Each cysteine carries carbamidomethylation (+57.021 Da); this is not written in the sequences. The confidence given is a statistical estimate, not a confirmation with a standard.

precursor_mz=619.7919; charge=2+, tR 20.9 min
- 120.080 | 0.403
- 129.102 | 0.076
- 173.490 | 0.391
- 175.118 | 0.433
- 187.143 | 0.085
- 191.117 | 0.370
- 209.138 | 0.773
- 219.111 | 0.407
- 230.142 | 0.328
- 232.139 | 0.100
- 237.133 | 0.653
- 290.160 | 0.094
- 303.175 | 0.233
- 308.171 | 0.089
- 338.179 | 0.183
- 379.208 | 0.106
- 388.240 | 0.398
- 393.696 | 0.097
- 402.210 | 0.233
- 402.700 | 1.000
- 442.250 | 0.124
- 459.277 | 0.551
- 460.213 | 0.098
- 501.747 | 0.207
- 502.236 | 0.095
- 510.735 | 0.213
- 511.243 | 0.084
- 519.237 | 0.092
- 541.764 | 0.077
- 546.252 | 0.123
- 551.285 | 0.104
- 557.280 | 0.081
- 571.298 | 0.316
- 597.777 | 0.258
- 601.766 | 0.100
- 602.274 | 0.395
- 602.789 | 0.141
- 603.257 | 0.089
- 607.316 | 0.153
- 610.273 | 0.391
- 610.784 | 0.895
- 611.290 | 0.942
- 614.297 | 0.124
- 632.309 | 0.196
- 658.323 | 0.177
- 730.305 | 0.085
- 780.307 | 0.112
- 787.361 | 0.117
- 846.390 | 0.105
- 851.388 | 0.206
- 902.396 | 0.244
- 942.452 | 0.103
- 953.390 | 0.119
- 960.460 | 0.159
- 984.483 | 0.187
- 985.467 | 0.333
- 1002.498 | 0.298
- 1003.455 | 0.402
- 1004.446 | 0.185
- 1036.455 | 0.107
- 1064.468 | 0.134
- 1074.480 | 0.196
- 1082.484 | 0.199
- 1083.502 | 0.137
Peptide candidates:
1. FATDETDRQR - very high, 99%
Cleavages seen: 8 of 9 | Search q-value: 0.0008 | Protein: Nitric oxide synthase, inducible (Nos2, P29477) | Organism: Mus musculus | Order not fixed by the main ion series: T6-D7
Labelled peaks:
mz,ion
175.118,y1+
303.175,y2+
459.277,y3+
338.179,y5++
402.700,y6++
460.213,y7++
510.735,y8++
546.252,y9++
219.111,b2+
780.307,b7+
1064.468,b9+
442.250,y3-NH3+
557.280,y4-NH3+
658.323,y5-NH3+
787.361,y6-NH3+
393.696,y6-H2O++
902.396,y7-NH3+
1003.455,y8-NH3+
1074.480,y9-NH3+
191.117,a2+
610.784,precursor-H2O++
120.080,imm(F)
611.290,precursor-H2O++ iso1
Probable co-eluting peptide: HVAALDEDRGR, charge 2, m/z 619.82; its peaks: y2+ 232.139, b2+ 237.133, b3+ 308.171, b4+ 379.208, y3+ 388.240, b6+ 607.316, y5+ 632.309, b8+ 851.388, y9+ 1002.498

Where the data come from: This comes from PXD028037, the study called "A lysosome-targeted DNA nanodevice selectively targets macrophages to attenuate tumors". Sample source (organism): Mus musculus. Protease for the digest: trypsin. The instrument was Orbitrap Fusion Lumos, and the fragmentation method was HCD.